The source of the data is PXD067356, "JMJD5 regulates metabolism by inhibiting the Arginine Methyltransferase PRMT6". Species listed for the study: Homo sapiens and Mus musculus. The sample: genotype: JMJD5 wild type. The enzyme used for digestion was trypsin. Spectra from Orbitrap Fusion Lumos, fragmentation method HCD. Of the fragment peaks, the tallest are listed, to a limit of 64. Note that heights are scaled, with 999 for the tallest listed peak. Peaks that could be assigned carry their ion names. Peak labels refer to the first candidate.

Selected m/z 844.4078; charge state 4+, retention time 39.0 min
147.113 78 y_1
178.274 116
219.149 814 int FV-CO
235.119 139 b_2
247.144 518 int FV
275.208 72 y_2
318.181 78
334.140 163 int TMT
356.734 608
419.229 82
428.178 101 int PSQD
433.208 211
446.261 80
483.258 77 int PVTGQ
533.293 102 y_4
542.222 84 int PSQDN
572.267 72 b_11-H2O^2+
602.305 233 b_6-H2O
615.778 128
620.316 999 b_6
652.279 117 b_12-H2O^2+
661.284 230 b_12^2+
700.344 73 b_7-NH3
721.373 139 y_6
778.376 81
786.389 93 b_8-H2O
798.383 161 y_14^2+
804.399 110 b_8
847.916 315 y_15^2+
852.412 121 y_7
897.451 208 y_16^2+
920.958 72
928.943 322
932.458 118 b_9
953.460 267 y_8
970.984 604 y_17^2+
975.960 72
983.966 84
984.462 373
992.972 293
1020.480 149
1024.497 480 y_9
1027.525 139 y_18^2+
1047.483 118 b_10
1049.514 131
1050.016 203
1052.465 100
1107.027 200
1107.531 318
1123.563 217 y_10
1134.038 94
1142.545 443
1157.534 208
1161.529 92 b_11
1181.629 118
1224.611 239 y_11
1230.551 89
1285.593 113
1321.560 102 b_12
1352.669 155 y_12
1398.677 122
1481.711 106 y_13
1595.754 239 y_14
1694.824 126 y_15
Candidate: HPVTGQPSQDNC[+57.0215]IFVVNEQTVATMTSEEKK
Est. probability: 80%
Not ruled out: HPVTGQPSQDNC[+57.0215]IFVVNEQTVATMSTEEKK (prob. 15%)